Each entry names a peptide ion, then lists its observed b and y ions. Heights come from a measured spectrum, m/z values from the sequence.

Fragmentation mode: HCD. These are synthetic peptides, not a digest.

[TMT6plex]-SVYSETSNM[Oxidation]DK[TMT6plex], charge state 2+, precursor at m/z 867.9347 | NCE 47
-----
317.202=100% [b1]
376.276=62% [y1]
416.271=53% [b2]
579.334=38% [b3]
666.366=22% [b4]
795.409=21% [b5]
491.303=12% [y2]
896.456=10% [b6]
983.488=6% [b7]
1097.531=4% [b8]
-----

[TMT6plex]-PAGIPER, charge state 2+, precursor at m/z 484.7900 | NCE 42
-----
175.119=100% [y1]
455.282=80% [b3]
568.366=53% [b4]
401.214=26% [y3]
398.260=15% [b2]
642.357=11% [y6]
571.320=8% [y5]
514.298=3% [y4]
-----

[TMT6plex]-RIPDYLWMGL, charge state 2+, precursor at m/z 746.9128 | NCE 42
-----
711.435=100% [b4]
874.498=53% [b5]
437.753=51% [b5²⁺]
494.295=45% [b6²⁺]
987.582=43% [b6]
386.271=37% [b1]
189.123=24% [y2]
587.335=16% [b7²⁺]
132.102=14% [y1]
499.355=10% [b2]
320.164=8% [y3]
1173.662=8% [b7]
-----